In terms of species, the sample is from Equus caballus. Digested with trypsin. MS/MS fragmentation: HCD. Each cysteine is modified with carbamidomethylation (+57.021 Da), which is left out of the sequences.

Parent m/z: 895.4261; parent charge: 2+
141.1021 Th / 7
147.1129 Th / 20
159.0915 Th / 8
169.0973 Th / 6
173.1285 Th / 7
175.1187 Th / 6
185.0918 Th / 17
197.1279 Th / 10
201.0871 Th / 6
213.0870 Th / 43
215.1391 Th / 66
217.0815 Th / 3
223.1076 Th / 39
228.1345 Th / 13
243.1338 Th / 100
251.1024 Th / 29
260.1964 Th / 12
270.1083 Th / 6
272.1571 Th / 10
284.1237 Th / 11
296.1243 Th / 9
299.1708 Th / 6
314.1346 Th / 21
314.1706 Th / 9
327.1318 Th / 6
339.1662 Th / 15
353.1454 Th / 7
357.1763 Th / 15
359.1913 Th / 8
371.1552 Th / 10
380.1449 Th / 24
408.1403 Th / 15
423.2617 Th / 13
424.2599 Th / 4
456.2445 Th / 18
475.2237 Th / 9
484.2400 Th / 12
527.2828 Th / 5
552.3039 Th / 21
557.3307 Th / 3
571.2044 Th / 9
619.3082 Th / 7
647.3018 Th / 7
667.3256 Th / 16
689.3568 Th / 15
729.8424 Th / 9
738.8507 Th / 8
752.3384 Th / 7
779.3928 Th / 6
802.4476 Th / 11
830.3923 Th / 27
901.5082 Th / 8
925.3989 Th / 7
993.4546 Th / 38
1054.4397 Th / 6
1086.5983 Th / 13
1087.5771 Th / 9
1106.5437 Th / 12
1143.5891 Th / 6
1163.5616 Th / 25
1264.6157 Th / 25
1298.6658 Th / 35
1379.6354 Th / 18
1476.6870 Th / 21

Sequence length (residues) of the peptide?
It contains 15 residues.

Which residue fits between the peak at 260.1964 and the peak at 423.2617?
They sit 163.0653 apart, and that matches tyrosine (Y) (residue mass 163.0633).

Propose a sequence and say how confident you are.
IEAPDTGLYYDEYLK
Estimated confidence: confident, 99%

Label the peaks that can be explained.
141.1021 internal-AP-CO
147.1129 y1
169.0973 internal-AP
185.0918 internal-PD-CO
201.0871 internal-EA
213.0870 internal-PD
215.1391 a2
217.0815 internal-DT
243.1338 b2
260.1964 y2
284.1237 internal-APD
296.1243 internal-PDT-H2O
314.1346 internal-PDT
314.1706 b3
327.1318 internal-YY
371.1552 internal-PDTG
408.1403 internal-YDE
423.2617 y3
484.2400 internal-PDTGL
552.3039 y4
571.2044 internal-YYDE
647.3018 internal-PDTGLY
667.3256 y5
729.8424 y12-H2O^2+
738.8507 y12^2+
779.3928 b8-H2O
830.3923 y6
993.4546 y7
1106.5437 y8
1163.5616 y9
1264.6157 y10
1379.6354 y11
1476.6870 y12

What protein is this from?
Nucleobindin 2 (NUCB2, A0A9L0TMZ6), residues 45 to 59; number of other genes with the same peptide: 1.

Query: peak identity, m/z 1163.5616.
Ion y9 is the peak at m/z 1163.5616: the last 9 residues (GLYYDEYLK), charge 1+.

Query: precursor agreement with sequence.
Theory gives m/z 895.4302; the error is then -4.6 ppm.